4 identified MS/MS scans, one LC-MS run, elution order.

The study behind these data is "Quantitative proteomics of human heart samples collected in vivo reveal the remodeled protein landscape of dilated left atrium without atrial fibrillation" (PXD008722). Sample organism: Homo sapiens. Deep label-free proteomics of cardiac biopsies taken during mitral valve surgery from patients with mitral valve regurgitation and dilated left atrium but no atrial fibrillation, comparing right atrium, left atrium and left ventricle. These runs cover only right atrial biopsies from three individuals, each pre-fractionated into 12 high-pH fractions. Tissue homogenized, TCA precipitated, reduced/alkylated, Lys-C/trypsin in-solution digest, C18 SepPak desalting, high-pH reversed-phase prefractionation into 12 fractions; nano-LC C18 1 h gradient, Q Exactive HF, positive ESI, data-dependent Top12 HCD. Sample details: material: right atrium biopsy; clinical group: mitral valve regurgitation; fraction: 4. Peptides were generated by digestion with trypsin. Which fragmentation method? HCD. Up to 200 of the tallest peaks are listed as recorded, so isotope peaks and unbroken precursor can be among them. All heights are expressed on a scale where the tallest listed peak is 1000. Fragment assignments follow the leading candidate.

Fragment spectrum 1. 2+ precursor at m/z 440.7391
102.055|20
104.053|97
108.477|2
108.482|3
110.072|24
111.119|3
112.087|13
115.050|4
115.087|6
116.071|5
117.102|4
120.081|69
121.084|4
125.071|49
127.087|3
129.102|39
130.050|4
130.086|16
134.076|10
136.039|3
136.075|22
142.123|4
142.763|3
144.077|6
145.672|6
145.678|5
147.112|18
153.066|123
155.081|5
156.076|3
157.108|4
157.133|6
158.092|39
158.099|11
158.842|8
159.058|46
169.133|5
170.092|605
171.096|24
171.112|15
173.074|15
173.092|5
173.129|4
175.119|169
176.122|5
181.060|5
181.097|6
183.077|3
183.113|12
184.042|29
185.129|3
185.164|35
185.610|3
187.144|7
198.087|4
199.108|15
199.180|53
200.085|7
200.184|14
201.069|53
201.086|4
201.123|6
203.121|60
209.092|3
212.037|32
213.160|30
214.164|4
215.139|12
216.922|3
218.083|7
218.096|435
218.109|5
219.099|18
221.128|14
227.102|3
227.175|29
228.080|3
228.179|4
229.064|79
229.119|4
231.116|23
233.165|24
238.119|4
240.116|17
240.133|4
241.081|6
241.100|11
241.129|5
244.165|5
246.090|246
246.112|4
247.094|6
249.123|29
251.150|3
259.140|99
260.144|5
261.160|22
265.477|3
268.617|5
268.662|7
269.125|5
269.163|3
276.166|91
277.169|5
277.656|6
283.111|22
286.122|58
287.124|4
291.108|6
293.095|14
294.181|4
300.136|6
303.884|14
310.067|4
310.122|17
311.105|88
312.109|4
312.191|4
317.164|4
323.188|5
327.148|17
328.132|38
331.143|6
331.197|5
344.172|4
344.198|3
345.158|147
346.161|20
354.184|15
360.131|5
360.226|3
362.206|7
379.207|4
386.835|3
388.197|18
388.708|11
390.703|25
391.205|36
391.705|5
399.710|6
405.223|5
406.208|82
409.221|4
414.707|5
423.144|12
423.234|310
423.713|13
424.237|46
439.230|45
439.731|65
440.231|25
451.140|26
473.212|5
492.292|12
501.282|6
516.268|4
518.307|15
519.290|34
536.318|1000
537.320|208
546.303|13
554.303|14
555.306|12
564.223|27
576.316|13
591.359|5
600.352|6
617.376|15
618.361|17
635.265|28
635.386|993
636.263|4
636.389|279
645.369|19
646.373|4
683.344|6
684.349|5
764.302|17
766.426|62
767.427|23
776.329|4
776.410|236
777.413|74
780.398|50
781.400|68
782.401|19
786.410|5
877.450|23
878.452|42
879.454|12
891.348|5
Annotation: 104.053: immonium M, 112.087: immonium R-NH3, 120.081: immonium F, 121.084: immonium F 13C, 157.108: y1-H2O, 158.092: y1-NH3, 175.119: y1, 176.122: y1 13C, 185.164: VL-CO internal, 203.121: MV-CO internal, 213.160: VL internal, 214.164: VL internal 13C, 218.096: a2, 219.099: a2 13C, 221.128: FT-CO internal, 228.080: b2-H2O, 229.064: b2-NH3, 231.116: MV internal, 233.165: LF-CO internal, 246.090: b2, 247.094: b2 13C, 249.123: FT internal, 259.140: y2-NH3, 260.144: y2-NH3 13C, 261.160: LF internal, 268.662: y4++, 269.163: y4++ 13C, 276.166: y2, 277.169: y2 13C, 317.164: a3, 327.148: b3-H2O, 328.132: b3-NH3, 344.198: MVL internal, 345.158: b3, 346.161: b3 13C, 360.226: VLF internal, 362.206: LFT internal, 405.223: y3-H2O, 406.208: y3-NH3, 423.234: y3, 424.237: y3 13C, 518.307: y4-H2O, 519.290: y4-NH3, 536.318: y4, 537.320: y4 13C, 617.376: y5-H2O, 618.361: y5-NH3, 635.386: y5, 636.389: y5 13C, 766.426: y6, 767.427: y6 13C
Shortlist:
1. NMVLFTR: 0.99

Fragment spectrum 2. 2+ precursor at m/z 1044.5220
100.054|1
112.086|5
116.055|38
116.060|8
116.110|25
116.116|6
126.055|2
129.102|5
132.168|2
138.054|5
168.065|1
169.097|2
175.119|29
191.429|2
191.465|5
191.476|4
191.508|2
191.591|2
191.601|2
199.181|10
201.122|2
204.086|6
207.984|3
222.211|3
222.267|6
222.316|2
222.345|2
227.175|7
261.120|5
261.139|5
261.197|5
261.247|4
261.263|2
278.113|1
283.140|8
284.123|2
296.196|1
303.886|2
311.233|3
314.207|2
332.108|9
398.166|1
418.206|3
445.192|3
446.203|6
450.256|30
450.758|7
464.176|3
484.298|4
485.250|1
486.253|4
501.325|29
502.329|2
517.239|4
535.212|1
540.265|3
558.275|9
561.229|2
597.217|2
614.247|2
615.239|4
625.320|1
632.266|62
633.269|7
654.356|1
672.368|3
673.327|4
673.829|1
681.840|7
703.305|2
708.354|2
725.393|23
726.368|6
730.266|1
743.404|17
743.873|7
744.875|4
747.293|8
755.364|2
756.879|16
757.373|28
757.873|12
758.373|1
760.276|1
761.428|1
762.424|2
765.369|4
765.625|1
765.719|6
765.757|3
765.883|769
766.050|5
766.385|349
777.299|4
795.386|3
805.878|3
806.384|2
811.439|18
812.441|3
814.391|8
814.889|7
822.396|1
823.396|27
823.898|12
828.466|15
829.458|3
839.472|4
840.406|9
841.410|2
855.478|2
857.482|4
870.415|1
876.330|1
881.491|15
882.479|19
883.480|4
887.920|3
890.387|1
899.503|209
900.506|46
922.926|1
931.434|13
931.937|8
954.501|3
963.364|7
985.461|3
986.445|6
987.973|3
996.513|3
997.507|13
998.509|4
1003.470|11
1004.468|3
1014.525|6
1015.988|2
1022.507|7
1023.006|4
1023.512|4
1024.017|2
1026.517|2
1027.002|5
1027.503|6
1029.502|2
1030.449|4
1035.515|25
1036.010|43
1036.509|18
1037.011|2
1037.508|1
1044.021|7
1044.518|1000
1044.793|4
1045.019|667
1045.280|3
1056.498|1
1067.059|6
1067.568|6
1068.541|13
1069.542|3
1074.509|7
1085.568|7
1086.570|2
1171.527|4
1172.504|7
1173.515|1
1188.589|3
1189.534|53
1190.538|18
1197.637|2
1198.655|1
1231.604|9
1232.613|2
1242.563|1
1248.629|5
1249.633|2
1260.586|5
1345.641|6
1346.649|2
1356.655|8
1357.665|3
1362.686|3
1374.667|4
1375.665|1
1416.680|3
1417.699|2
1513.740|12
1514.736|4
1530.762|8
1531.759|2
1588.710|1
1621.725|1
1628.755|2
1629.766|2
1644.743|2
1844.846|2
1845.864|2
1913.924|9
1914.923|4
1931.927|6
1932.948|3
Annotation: 112.086: immonium R-NH3, 169.097: PA internal, 175.119: y1, 199.181: a2, 201.122: LS internal, 227.175: b2, 278.113: NY internal, 283.140: PAN internal, 284.123: DPA internal, 296.196: b3-H2O, 314.207: b3, 332.108: SED internal, 398.166: DPAN internal, 445.192: LSED internal, 446.203: PANY internal, 464.176: NYAD internal, 484.298: y4-NH3, 501.325: y4, 502.329: y4 13C, 517.239: PANYA internal, 540.265: b5-H2O, 558.275: b5, 632.266: PANYAD internal, 633.269: PANYAD internal 13C, 654.356: PTEGIR internal, 673.327: y12-NH3++, 673.829: y12-NH3++ 13C, 681.840: y12++, 708.354: b7-H2O, 726.368: b7, 756.879: y14-H2O++, 757.373: y14-NH3++, 757.873: y14-NH3++ 13C, 758.373: y14-NH3++ 13C2, 765.883: y14++, 766.385: y14++ 13C, 811.439: y7-NH3, 812.441: y7-NH3 13C, 814.391: y15-H2O++, 814.889: y15-H2O++ 13C, 822.396: b8-H2O, 823.396: y15++, 823.898: y15++ 13C, 828.466: y7, 840.406: b8, 841.410: b8 13C, 881.491: y8-H2O, 882.479: y8-NH3, 883.480: y8-NH3 13C, 887.920: y16++, 899.503: y8, 900.506: y8 13C, 922.926: y17-NH3++, 931.434: y17++, 931.937: y17++ 13C, 985.461: b9-H2O, 986.445: b9-NH3, 987.973: y18++, 996.513: y9-H2O, 997.507: y9-NH3, 998.509: y9-NH3 13C, 1003.470: b9, 1004.468: b9 13C, 1014.525: y9, 1035.515: precursor-H2O++, 1036.010: precursor-NH3++, 1036.509: precursor-NH3++ 13C, 1037.011: precursor-NH3++ 13C2, 1037.508: precursor-NH3++ 13C3, 1044.518: precursor++, 1045.019: precursor++ 13C, 1056.498: b10-H2O, 1068.541: y10-NH3, 1069.542: y10-NH3 13C, 1074.509: b10, 1085.568: y10, 1086.570: y10 13C, 1171.527: b11-H2O, 1172.504: b11-NH3, 1173.515: b11-NH3 13C, 1189.534: b11, 1190.538: b11 13C, 1231.604: y11-NH3, 1232.613: y11-NH3 13C, 1242.563: b12-H2O, 1248.629: y11, 1249.633: y11 13C, 1345.641: y12-NH3, 1346.649: y12-NH3 13C, 1416.680: y13-NH3, 1513.740: y14-NH3, 1514.736: y14-NH3 13C, 1530.762: y14, 1531.759: y14 13C, 1628.755: y15-NH3, 1629.766: y15-NH3 13C, 1644.743: b16, 1844.846: y17-NH3, 1845.864: y17-NH3 13C, 1913.924: b18, 1914.923: b18 13C
Shortlist:
1. LLSEDPANYADAPTEGIRR: 0.99

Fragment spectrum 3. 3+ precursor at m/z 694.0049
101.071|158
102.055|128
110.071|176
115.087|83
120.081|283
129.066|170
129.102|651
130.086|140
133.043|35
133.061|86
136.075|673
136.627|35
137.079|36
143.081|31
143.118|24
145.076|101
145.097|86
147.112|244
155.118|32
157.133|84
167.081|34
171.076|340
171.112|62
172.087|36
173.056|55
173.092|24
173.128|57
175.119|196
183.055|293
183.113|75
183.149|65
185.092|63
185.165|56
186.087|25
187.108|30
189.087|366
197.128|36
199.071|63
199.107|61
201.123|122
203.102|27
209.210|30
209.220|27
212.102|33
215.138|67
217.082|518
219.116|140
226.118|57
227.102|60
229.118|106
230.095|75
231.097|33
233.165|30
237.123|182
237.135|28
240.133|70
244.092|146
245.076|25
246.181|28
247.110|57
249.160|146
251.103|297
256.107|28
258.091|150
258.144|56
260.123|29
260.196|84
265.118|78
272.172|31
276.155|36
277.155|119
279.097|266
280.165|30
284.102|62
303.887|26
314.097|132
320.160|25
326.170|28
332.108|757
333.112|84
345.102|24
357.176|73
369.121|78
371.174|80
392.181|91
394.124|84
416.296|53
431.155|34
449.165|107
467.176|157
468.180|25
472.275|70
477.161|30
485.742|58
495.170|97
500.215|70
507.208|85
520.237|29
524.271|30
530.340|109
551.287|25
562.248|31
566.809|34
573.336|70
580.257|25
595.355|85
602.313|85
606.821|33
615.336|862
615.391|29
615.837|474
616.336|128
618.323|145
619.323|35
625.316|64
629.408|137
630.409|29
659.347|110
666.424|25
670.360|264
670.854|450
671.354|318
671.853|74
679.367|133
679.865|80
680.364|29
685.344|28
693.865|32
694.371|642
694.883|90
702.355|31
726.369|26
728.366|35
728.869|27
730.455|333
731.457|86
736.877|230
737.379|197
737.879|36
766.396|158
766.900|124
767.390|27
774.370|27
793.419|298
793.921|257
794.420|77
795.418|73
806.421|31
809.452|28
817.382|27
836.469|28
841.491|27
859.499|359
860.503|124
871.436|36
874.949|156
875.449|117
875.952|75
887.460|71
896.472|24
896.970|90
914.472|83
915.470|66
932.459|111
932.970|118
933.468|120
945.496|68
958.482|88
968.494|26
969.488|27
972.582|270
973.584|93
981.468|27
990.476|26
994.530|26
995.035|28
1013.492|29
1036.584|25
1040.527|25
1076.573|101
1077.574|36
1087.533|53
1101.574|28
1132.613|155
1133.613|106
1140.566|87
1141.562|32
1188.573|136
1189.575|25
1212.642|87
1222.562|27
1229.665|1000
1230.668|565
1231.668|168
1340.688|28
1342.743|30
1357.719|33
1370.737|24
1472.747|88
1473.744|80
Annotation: 101.071: immonium Q, 102.055: immonium E, 129.102: y1-H2O, 130.086: y1-NH3, 133.043: immonium C(cam), 136.075: immonium Y, 137.079: immonium Y 13C, 147.112: y1, 173.128: TV-CO internal, 183.113: TV-H2O internal, 189.087: a2, 199.071: b2-H2O, 201.123: TV internal, 203.102: ET-CO internal, 217.082: b2, 226.118: QP internal, 229.118: LD internal, 230.095: PC[+57.0215]-CO internal, 231.097: ET internal, 244.092: DQ internal, 249.160: YL-CO internal, 251.103: DY-CO internal, 258.091: PC[+57.0215] internal, 260.196: y2, 277.155: YL internal, 279.097: DY internal, 314.097: b3-H2O, 332.108: b3, 333.112: b3 13C, 357.176: LDQ internal, 371.174: PC[+57.0215]L internal, 392.181: DYL internal, 394.124: DDY internal, 416.296: y3, 467.176: a4, 468.180: a4 13C, 477.161: b4-H2O, 495.170: b4, 500.215: PC[+57.0215]LE internal, 507.208: DDYL internal, 520.237: YLDQ internal, 530.340: y4, 566.809: y9++, 606.821: y10-NH3++, 615.336: y10++, 615.837: y10++ 13C, 616.336: y10++ 13C2, 629.408: y5, 630.409: y5 13C, 670.360: y11-H2O++, 670.854: y11-NH3++, 671.354: y11-NH3++ 13C, 671.853: y11-NH3++ 13C2, 679.367: y11++, 679.865: y11++ 13C, 680.364: y11++ 13C2, 728.366: y12-NH3++, 728.869: y12-NH3++ 13C, 730.455: y6, 731.457: y6 13C, 736.877: y12++, 737.379: y12++ 13C, 737.879: y12++ 13C2, 793.419: y13++, 793.921: y13++ 13C, 794.420: y13++ 13C2, 841.491: y7-H2O, 859.499: y7, 860.503: y7 13C, 874.949: y14++, 875.449: y14++ 13C, 875.952: y14++ 13C2, 932.459: y15++, 972.582: y8, 973.584: y8 13C, 981.468: y16-NH3++, 1132.613: y9, 1133.613: y9 13C, 1212.642: y10-NH3, 1229.665: y10, 1230.668: y10 13C, 1231.668: y10 13C2, 1340.688: y11-NH3, 1357.719: y11, 1472.747: y12, 1473.744: y12 13C
Shortlist:
1. TDDYLDQPC[+57.0215]LETVNRIK: 0.99

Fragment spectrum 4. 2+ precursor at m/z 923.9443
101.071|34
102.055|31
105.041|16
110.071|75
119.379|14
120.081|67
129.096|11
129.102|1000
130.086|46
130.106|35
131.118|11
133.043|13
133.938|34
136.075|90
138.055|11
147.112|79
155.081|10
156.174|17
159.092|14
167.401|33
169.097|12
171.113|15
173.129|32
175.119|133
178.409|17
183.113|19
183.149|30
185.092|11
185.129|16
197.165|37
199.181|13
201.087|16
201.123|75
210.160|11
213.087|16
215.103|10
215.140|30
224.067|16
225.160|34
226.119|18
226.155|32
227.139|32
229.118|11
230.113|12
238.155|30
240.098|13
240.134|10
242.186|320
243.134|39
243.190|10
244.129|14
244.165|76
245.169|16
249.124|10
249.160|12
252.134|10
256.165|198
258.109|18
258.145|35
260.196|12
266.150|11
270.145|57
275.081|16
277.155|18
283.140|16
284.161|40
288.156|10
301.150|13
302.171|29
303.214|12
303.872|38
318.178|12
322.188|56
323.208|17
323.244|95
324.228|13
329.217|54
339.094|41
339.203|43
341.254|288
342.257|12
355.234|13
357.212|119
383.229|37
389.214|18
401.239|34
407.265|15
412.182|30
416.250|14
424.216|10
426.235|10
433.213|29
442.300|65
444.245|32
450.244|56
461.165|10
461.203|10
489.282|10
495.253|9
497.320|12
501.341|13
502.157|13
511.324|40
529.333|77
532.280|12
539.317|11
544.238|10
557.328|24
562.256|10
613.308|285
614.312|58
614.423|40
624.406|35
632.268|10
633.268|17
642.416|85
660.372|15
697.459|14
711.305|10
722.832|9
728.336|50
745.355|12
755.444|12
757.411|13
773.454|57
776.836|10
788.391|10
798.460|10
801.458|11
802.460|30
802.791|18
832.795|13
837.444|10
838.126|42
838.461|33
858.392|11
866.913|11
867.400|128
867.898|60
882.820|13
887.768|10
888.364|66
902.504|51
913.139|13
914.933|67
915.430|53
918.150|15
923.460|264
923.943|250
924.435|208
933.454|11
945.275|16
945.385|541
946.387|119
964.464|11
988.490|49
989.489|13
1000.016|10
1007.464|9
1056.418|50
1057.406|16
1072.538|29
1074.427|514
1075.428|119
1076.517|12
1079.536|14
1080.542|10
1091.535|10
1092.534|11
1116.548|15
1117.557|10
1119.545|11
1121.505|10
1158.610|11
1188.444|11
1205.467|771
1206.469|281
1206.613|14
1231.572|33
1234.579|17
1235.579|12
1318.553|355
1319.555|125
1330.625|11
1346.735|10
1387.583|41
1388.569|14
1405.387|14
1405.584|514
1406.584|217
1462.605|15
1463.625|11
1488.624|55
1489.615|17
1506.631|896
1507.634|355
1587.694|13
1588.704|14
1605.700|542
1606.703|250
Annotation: 101.071: immonium Q, 102.055: immonium E, 120.081: immonium F, 133.043: immonium C(cam), 136.075: immonium Y, 173.129: VT-CO internal, 175.119: y1, 183.113: VT-H2O internal, 201.123: VT internal, 225.160: b2-NH3, 242.186: b2, 243.190: b2 13C, 270.145: VTS-H2O internal, 284.161: TSL-H2O internal, 288.156: VTS internal, 302.171: TSL internal, 322.188: y2, 323.244: b3-H2O, 324.228: b3-NH3, 329.217: KVT internal, 341.254: b3, 342.257: b3 13C, 401.239: VTSL internal, 416.250: KVTS internal, 433.213: TSLM internal, 442.300: b4, 450.244: y3, 461.203: SLME internal, 501.341: a5, 511.324: b5-H2O, 529.333: b5, 613.308: y4, 614.312: y4 13C, 614.423: a6, 624.406: b6-H2O, 642.416: b6, 711.305: y5-NH3, 728.336: y5, 755.444: b7-H2O, 773.454: b7, 858.392: y14-H2O++, 867.400: y14++, 867.898: y14++ 13C, 888.364: y6, 902.504: b8, 914.933: precursor-H2O++, 915.430: precursor-H2O++ 13C, 923.943: precursor++, 945.385: y7, 946.387: y7 13C, 1056.418: y8-H2O, 1057.406: y8-NH3, 1074.427: y8, 1075.428: y8 13C, 1119.545: b10, 1188.444: y9-NH3, 1205.467: y9, 1206.469: y9 13C, 1234.579: b11, 1235.579: b11 13C, 1318.553: y10, 1319.555: y10 13C, 1387.583: y11-H2O, 1388.569: y11-NH3, 1405.584: y11, 1406.584: y11 13C, 1488.624: y12-H2O, 1489.615: y12-H2O 13C, 1506.631: y12, 1507.634: y12 13C, 1587.694: y13-H2O, 1588.704: y13-H2O 13C, 1605.700: y13, 1606.703: y13 13C
Shortlist:
1. LKVTSLMEGC[+57.0215]DYQFR: 0.99